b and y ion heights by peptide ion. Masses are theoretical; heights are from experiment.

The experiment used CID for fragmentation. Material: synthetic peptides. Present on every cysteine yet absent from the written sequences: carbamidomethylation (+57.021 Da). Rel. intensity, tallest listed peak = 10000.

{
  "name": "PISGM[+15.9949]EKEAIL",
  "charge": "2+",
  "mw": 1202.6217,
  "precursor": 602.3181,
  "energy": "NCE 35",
  "peaks": [[211.14, 200, "b2"], [245.19, 400, "y2"], [298.18, 300, "b3"], [355.20, 200, "b4"], [380.19, 200, "b7^2"], [425.22, 100, "y7^2"], [445.27, 700, "y4"], [453.73, 400, "y8^2"], [480.23, 3999, "b9^2"], [497.25, 100, "y9^2"], [502.23, 600, "b5"], [536.77, 10000, "b10^2"], [553.79, 200, "y10^2"], [573.36, 300, "y5"], [631.28, 1000, "b6"], [702.40, 200, "y6"], [759.37, 800, "b7"], [849.44, 300, "y7"], [888.41, 700, "b8"], [906.46, 400, "y8"], [959.45, 2200, "b9"], [993.49, 800, "y9"], [1072.53, 900, "b10"]]
}

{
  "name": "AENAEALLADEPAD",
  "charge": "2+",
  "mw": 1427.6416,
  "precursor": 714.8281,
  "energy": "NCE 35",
  "peaks": [[302.13, 1801, "y3"], [386.17, 200, "b4"], [431.18, 600, "y4"], [515.21, 600, "b5"], [546.20, 1700, "y5"], [586.25, 900, "b6"], [617.24, 10000, "y6"], [699.33, 4500, "b7"], [730.33, 6001, "y7"], [812.41, 8599, "b8"], [843.41, 1100, "y8"], [883.45, 2400, "b9"], [914.45, 900, "y9"], [998.48, 1200, "b10"], [1043.49, 300, "y10"], [1114.53, 200, "y11"], [1127.52, 800, "b11"]]
}

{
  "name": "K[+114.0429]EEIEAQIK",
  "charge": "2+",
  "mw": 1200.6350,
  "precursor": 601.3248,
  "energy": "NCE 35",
  "peaks": [[260.20, 1100, "y2"], [372.19, 2700, "b2"], [388.26, 600, "y3"], [407.70, 200, "b6^2"], [459.29, 3601, "y4"], [471.73, 200, "b7^2"], [501.23, 2400, "b3"], [528.27, 100, "b8^2"], [588.34, 3899, "y5"], [614.31, 1400, "b4"], [701.42, 4600, "y6"], [743.36, 1801, "b5"], [814.39, 800, "b6"], [830.46, 10000, "y7"], [942.45, 1801, "b7"], [959.50, 1899, "y8"], [1055.54, 1700, "b8"]]
}

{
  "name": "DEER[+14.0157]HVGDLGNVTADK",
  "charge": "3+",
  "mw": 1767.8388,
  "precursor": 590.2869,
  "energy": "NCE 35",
  "peaks": [[245.08, 400, "b2"], [262.14, 600, "y2"], [333.18, 700, "y3"], [341.15, 1899, "b5^2"], [374.12, 200, "b3"], [390.69, 2800, "b6^2"], [409.22, 300, "y8^2"], [419.20, 2000, "b7^2"], [434.22, 1801, "y4"], [476.71, 10000, "b8^2"], [495.25, 100, "y10^2"], [533.29, 4199, "y5"], [544.24, 500, "b4"], [544.78, 1500, "y11^2"], [561.76, 2400, "b10^2"], [613.31, 300, "y12^2"], [618.78, 3301, "b11^2"], [647.34, 1700, "y6"], [668.32, 2800, "b12^2"], [681.30, 6499, "b5"], [698.37, 1700, "y13^2"], [704.36, 6899, "y7"], [718.84, 800, "b13^2"], [754.36, 1200, "b14^2"], [762.89, 1801, "y14^2"], [780.36, 700, "b6"], [811.87, 3701, "b15^2"], [817.44, 3601, "y8"], [837.38, 200, "b7"], [932.47, 1600, "y9"], [952.41, 700, "b8"], [989.49, 5498, "y10"], [1065.50, 200, "b9"], [1088.56, 400, "y11"], [1122.52, 200, "b10"]]
}

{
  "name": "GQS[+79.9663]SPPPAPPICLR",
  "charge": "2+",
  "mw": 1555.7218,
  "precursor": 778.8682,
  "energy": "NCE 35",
  "peaks": [[448.23, 700, "y3"], [462.26, 300, "y8^2"], [510.79, 1200, "y9^2"], [537.17, 200, "b5"], [559.31, 10000, "y10^2"], [561.32, 100, "y4"], [602.83, 600, "y11^2"], [658.37, 400, "y5"], [686.33, 1300, "y12^2"], [750.36, 900, "y13^2"], [755.42, 7500, "y6"], [802.31, 400, "b8"], [826.46, 200, "y7"], [923.51, 700, "y8"], [1020.57, 1600, "y9"], [1109.50, 200, "b11"], [1117.62, 2600, "y10"], [1204.65, 300, "y11"]]
}

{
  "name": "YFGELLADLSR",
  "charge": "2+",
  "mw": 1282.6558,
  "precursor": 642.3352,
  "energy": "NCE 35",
  "peaks": [[262.15, 1000, "y2"], [311.14, 2300, "b2"], [368.16, 700, "b3"], [375.24, 1100, "y3"], [487.27, 200, "y9^2"], [490.26, 3401, "y4"], [497.20, 2000, "b4"], [560.80, 900, "y10^2"], [561.30, 8301, "y5"], [610.29, 2800, "b5"], [674.38, 6802, "y6"], [723.37, 3899, "b6"], [787.47, 5098, "y7"], [794.41, 1700, "b7"], [909.44, 900, "b8"], [916.51, 800, "y8"], [973.53, 10000, "y9"], [1022.52, 1300, "b9"], [1109.55, 600, "b10"], [1120.60, 300, "y10"]]
}

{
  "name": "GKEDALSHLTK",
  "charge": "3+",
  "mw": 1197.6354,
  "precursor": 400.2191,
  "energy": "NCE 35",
  "peaks": [[147.11, 400, "y1"], [186.12, 1500, "b2"], [248.16, 700, "y2"], [249.66, 800, "y4^2"], [251.12, 300, "b5^2"], [293.17, 3000, "y5^2"], [307.66, 100, "b6^2"], [315.17, 500, "b3"], [349.71, 800, "y6^2"], [351.18, 300, "b7^2"], [361.24, 1400, "y3"], [385.23, 3501, "y7^2"], [419.71, 800, "b8^2"], [430.19, 1300, "b4"], [442.75, 1801, "y8^2"], [476.25, 1100, "b9^2"], [498.30, 10000, "y4"], [501.23, 1400, "b5"], [507.27, 3899, "y9^2"], [526.77, 900, "b10^2"], [585.34, 3799, "y5"], [614.31, 600, "b6"], [698.42, 500, "y6"], [701.35, 300, "b7"], [769.46, 300, "y7"], [838.41, 100, "b8"]]
}

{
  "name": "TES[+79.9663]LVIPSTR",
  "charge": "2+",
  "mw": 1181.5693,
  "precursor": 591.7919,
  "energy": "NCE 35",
  "peaks": [[231.10, 500, "b2"], [363.20, 200, "y3"], [398.10, 200, "b3"], [460.25, 10000, "y4"], [476.75, 100, "y8^2"], [511.18, 100, "b4"], [541.27, 100, "y9^2"], [573.34, 5898, "y5"], [610.25, 1600, "b5"], [672.40, 1400, "y6"], [723.33, 1899, "b6"], [785.49, 200, "y7"], [952.49, 700, "y8"], [1008.46, 100, "b9"]]
}

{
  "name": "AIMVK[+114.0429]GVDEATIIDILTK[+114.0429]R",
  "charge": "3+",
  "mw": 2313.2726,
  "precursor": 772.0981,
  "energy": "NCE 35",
  "peaks": [[259.66, 339, "y3^2"], [316.17, 2034, "b3"], [329.19, 339, "b5^2"], [357.70, 509, "b6^2"], [372.74, 1017, "y5^2"], [407.24, 509, "b7^2"], [415.24, 2034, "b4"], [417.26, 3729, "y2"], [430.25, 509, "y6^2"], [464.75, 339, "b8^2"], [486.80, 1526, "y7^2"], [518.30, 9834, "y3"], [529.27, 678, "b9^2"], [543.34, 678, "y8^2"], [564.79, 509, "b10^2"], [593.86, 1017, "y9^2"], [615.31, 2374, "b11^2"], [629.38, 1357, "y10^2"], [631.39, 10000, "y4"], [657.38, 4748, "b5"], [671.86, 2713, "b12^2"], [693.90, 2713, "y11^2"], [714.40, 1865, "b6"], [728.40, 3560, "b13^2"], [744.47, 9156, "y5"], [751.41, 3729, "y12^2"], [785.91, 2204, "b14^2"], [800.95, 1017, "y13^2"], [813.47, 2374, "b7"], [829.46, 6950, "y14^2"], [842.45, 3390, "b15^2"], [859.50, 8982, "y6"], [898.99, 1526, "b16^2"], [928.49, 2034, "b8"], [949.52, 1357, "b17^2"], [950.53, 3390, "y15^2"], [972.58, 6275, "y7"], [1000.06, 5935, "y16^2"], [1057.53, 2883, "b9"], [1065.58, 6440, "y17^2"], [1070.59, 2034, "b18^2"], [1085.67, 1357, "y8"], [1128.57, 1357, "b10"], [1186.72, 339, "y9"], [1229.62, 1357, "b11"], [1342.70, 1357, "b12"], [1386.80, 339, "y11"], [1455.79, 170, "b13"], [1570.81, 339, "b14"]]
}

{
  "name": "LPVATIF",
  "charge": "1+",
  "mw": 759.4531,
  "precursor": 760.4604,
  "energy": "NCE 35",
  "peaks": [[279.17, 357, "y2"], [310.21, 952, "b3"], [381.25, 1904, "b4"], [451.26, 476, "y4"], [482.30, 5713, "b5"], [550.32, 595, "y5"], [595.38, 10000, "b6"], [647.38, 1071, "y6"]]
}

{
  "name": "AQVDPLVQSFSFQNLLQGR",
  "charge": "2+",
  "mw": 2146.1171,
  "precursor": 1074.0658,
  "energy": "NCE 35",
  "peaks": [[360.20, 1200, "y3"], [414.20, 500, "b4"], [473.28, 2100, "y4"], [586.37, 1000, "y5"], [624.34, 1400, "b6"], [700.41, 2700, "y6"], [723.40, 4900, "b7"], [762.40, 300, "y13^2"], [828.47, 2800, "y7"], [851.46, 2700, "b8"], [867.47, 10000, "y15^2"], [924.98, 1400, "y16^2"], [938.49, 1200, "b9"], [974.52, 300, "y17^2"], [975.54, 3601, "y8"], [1038.55, 100, "y18^2"], [1062.57, 5698, "y9"], [1085.56, 900, "b10"], [1172.59, 700, "b11"], [1209.64, 3401, "y10"], [1296.67, 6899, "y11"], [1319.66, 700, "b12"], [1424.73, 9800, "y12"], [1447.72, 800, "b13"], [1523.80, 2200, "y13"], [1561.76, 400, "b14"], [1636.88, 200, "y14"], [1674.85, 900, "b15"], [1733.93, 2100, "y15"], [1787.93, 800, "b16"], [1848.96, 600, "y16"], [1915.99, 700, "b17"], [1948.03, 100, "y17"], [1973.01, 100, "b18"]]
}

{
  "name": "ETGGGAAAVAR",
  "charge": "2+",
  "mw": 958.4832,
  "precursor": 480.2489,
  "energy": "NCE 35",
  "peaks": [[175.12, 2142, "y1"], [231.10, 612, "b2"], [246.16, 9692, "y2"], [288.12, 204, "b3"], [336.69, 306, "y8^2"], [345.22, 7451, "y3"], [365.20, 1531, "y9^2"], [402.16, 510, "b5"], [415.73, 510, "y10^2"], [416.26, 9390, "y4"], [473.20, 816, "b6"], [487.30, 10000, "y5"], [544.24, 816, "b7"], [558.34, 2347, "y6"], [615.36, 1938, "y7"], [672.38, 612, "y8"], [714.34, 306, "b9"], [729.40, 3164, "y9"], [785.38, 408, "b10"]]
}